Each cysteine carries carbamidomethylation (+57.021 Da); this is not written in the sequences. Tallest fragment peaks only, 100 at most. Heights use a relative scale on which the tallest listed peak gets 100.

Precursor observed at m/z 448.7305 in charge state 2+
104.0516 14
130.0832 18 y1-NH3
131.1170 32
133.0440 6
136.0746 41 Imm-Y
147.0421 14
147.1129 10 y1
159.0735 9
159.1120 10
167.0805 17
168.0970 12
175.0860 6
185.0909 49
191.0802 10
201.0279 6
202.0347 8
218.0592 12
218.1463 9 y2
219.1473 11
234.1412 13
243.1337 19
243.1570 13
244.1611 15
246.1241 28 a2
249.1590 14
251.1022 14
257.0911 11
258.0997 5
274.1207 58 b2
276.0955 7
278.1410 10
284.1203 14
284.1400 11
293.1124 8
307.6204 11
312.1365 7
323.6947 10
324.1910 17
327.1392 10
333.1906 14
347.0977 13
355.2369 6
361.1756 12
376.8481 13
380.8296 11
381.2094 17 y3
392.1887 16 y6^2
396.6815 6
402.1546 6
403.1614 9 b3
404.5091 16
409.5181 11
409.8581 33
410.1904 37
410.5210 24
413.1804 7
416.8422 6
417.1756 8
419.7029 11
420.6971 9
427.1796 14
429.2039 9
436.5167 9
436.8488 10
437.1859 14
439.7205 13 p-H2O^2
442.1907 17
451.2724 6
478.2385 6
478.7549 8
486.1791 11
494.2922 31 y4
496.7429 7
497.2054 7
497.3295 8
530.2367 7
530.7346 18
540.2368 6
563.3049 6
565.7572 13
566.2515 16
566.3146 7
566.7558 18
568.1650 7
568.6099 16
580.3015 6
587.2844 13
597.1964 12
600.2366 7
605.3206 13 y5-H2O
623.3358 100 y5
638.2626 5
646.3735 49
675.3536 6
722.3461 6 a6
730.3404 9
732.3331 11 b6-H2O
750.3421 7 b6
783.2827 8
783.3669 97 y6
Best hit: LCELYAK
Confidence in the match: 0.50
Close rivals: ICELYAK - 0.50

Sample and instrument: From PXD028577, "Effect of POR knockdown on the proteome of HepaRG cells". The material is from Homo sapiens. Proteins were cut into peptides with trypsin. Instrument | 6550 iFunnel Q-TOF LC/MS.